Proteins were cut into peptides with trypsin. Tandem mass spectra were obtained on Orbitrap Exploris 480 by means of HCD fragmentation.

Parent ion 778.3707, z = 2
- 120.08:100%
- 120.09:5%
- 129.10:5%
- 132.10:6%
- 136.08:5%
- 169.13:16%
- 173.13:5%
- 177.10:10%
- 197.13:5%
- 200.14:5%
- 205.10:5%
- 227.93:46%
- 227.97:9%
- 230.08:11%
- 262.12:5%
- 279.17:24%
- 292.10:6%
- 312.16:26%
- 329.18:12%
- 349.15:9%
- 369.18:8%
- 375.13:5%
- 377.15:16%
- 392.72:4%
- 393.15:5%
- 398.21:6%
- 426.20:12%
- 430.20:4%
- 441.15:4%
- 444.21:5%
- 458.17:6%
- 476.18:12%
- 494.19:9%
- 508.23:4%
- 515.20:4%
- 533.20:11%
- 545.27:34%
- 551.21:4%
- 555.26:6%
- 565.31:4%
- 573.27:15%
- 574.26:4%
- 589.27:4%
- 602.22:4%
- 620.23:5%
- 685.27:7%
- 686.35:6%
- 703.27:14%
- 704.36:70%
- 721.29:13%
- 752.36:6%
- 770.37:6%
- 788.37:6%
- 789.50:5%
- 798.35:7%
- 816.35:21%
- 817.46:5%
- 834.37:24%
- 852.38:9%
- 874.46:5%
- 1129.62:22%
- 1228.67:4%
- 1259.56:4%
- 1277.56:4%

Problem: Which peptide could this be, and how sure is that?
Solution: SGM(ox)TTGSTLPVDGGFL
Estimated probability: 99%

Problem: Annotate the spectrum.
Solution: 120.08 -> immonium F, 704.36 -> y7, 312.16 -> internal-PVD, 279.17 -> y2, 834.37 -> b9-H2O, 377.15 -> internal-DGGF, 169.13 -> internal-PV-CO, 573.27 -> internal-PVDGGF, 721.29 -> b8-H2O, 476.18 -> b5-H2O, 426.20 -> internal-PVDGG, 230.08 -> internal-DGG, 533.20 -> b6-H2O, 177.10 -> internal-GF-CO, 852.38 -> b9, 494.19 -> b5, 369.18 -> internal-PVDG, 132.10 -> y1, 686.35 -> y7-H2O, 292.10 -> b3, 262.12 -> internal-GGF, 620.23 -> b7-H2O, 393.15 -> b4, 197.13 -> internal-PV, 375.13 -> b4-H2O, 205.10 -> internal-GF, 817.46 -> y8, 551.21 -> b6, 430.20 -> b5-CH4SO, 1277.56 -> b14, 1259.56 -> b14-H2O

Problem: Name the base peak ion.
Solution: The ion observed at m/z 120.08 is immonium F. It represents the immonium ion of phenylalanine.

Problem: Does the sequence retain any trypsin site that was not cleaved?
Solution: Zero.